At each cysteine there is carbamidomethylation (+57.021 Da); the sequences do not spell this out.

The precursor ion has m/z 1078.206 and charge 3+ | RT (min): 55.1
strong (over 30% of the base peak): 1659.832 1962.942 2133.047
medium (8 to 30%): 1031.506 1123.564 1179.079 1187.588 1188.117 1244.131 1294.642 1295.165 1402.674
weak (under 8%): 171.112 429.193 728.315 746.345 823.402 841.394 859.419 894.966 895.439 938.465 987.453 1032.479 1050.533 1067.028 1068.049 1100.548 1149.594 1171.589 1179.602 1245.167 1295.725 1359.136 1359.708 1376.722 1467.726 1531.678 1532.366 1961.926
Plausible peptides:
- AVEESETLQLAVSSEPGEGGIVNLNEYNKR (90%)
Modifications: none | Calculated monoisotopic mass: 3231.5895 Da | Bond coverage: 14 of 29 | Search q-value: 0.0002 | Protein match: Translocon-associated protein subunit beta (SsRbeta, Q9VUZ0)
Ion assignments: b2 171.112 | b4 429.193 | b7-18 728.315 | y6 823.402 | b8-18 841.394 | b8 859.419 | y17^2 938.465 | b9 987.453 | y19^2 1031.506 | y8 1050.533 | y20^2 1067.028 | b10 1100.548 | y21^2 1123.564 | y9 1149.594 | b11 1171.589 | y22-17^2 1179.079 | y22^2 1187.588 | y23^2 1244.131 | y12-17 1359.708 | y12 1376.722 | y15 1659.832 | y18 1962.942 | y20 2133.047

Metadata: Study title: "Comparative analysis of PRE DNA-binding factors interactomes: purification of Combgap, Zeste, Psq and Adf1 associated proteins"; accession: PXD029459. Taxonomy: Drosophila melanogaster. Conditions of this sample: strain: S2 cells; material: nuclear extract; extract: immunoprecipitation eluate. The digest was prepared with trypsin. The instrument in this experiment was Orbitrap Fusion Lumos.